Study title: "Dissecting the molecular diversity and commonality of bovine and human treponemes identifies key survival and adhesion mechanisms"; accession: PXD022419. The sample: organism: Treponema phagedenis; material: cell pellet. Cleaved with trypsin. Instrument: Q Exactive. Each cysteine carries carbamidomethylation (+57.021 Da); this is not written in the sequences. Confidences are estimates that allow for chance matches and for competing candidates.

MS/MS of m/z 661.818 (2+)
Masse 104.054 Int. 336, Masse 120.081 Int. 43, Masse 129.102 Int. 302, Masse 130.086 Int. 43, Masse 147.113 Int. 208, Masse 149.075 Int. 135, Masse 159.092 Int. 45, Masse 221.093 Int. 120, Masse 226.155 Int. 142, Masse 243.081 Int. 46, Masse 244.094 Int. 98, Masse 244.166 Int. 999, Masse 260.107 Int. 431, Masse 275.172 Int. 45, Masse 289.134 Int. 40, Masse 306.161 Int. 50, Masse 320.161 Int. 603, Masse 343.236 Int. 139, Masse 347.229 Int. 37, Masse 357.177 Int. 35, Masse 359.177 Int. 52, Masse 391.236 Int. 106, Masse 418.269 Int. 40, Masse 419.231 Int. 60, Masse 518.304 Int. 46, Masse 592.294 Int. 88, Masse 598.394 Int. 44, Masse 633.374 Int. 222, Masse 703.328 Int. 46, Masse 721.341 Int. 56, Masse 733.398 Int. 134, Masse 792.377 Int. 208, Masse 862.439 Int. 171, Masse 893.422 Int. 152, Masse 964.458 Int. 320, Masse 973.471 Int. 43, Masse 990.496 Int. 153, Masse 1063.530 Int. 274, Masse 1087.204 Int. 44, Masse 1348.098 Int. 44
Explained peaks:
104.054,imm(M)
129.102,y(1)-H2O
130.086,y(1)-NH3
147.113,y(1)
243.081,b(2)-NH3
260.107,b(2)
275.172,y(3)
359.177,b(3)
592.294,y(6)
703.328,y(7)-H2O
721.341,y(7)
792.377,y(8)
893.422,y(9)
964.458,y(10)
1063.530,y(11)
Interpretation: MQVATAESTEGAK
Confidence in the match: firm
Formula: C53H91N15O22S
Monoisotopic mass: 1321.6184 Da
Explained intensity: 42%
Bonds covered: 8 of 12
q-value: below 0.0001
Source protein: Ion-translocating oxidoreductase complex subunit C (rnfC, A0A0B7GX01)
Residues: 461-473
Neutral mass: 1321.621 Da
Residues whose order the peaks leave open: M1-Q2, S8-E10, G11-A12